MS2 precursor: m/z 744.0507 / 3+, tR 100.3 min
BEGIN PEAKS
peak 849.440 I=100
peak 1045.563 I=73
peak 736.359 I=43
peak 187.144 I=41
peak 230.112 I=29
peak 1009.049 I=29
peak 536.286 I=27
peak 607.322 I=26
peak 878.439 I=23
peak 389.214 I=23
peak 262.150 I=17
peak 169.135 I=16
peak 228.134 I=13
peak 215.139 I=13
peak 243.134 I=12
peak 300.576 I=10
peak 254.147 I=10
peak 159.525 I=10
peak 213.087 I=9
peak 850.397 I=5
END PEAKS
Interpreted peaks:
| m/z | ion |
|---|---|
| 389.21 | y4 |
| 536.29 | y5 |
| 607.32 | y6 |
| 736.36 | y7 |
| 849.44 | y8 |
| 1045.56 | y10 |
| 254.15 | b3-H2O |
| 187.14 | int TL-CO |
| 215.14 | int TL |
| 228.13 | int QV |
| 230.11 | int QT |
| 243.13 | int LE |
Peptide: GTLEDQVVQTNPVLEAFGNAK
Match confidence: 90%
PTMs: none; Calculated mass: 2229.1277 Da; Precursor error: +1.1 ppm; Backbone bonds with an ion: 6 of 20; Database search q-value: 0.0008; Measured neutral mass: 2229.130 Da; Residues the ladder does not order: G1-N11, P12-V13, G18-K21

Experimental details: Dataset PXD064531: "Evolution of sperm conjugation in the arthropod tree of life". The study traces how sperm conjugation evolved across arthropods and uses comparative proteomics of spermatostyles (sperm conjugate structures) from true bugs to test for molecular convergence with beetles. Spermatostyles pooled from several males were prepared in two replicate samples per species, each split into four gel slices. The sample: organism: Lepyronia quadrangularis; material: spermatostyles (pooled from several males); extract: SDS-PAGE gel slice, in-gel tryptic digest; fraction: gel slice 1. Digestion: trypsin. Recorded on Orbitrap Fusion Lumos.